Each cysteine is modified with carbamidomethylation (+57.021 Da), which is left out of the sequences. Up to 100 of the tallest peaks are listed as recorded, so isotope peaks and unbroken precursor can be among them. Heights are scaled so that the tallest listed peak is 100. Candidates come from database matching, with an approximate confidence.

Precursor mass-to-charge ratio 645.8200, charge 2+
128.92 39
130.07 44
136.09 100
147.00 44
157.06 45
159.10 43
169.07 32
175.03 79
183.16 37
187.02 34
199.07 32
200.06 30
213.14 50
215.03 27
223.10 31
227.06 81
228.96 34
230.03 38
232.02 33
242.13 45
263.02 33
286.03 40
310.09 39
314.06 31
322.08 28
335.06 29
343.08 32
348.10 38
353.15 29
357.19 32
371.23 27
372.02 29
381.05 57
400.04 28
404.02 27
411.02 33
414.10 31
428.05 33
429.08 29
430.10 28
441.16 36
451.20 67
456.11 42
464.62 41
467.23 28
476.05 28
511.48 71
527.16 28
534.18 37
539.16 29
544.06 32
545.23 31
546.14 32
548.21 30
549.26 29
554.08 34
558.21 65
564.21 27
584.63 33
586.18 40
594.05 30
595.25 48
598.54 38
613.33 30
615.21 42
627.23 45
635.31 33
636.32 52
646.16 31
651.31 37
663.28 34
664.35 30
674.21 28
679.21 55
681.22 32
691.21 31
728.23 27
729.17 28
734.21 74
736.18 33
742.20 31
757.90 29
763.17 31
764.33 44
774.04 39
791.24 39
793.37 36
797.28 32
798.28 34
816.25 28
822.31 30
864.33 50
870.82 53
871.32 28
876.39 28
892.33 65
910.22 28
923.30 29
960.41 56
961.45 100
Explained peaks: 175.03 y1 | 230.03 b2 | 322.08 y2 | 400.04 a4 | 428.05 b4 | 451.20 y3 | 539.16 b5-H2O | 635.31 y5 | 734.21 y6 | 822.31 b8-H2O | 960.41 y8
Shortlist: {"DNTPEVLAEFR": "90%"}
PTMs: none; Chemical formula: C56H87N15O20; Calculated monoisotopic mass: 1289.6252 Da; Bonds covered: 8 of 10; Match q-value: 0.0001; Protein match: Uncharacterized protein (Tery_1713, Q114U7); Measured neutral mass: 1289.625 Da

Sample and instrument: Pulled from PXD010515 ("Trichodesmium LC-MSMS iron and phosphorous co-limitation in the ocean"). Sampled organism(s): Trichodesmium erythraeum IMS101. Experimental condition: strain: IMS101. Proteolysis was carried out with trypsin. Acquired on Orbitrap Fusion. Low-resolution MS/MS; allow 0.5 m/z on fragment masses.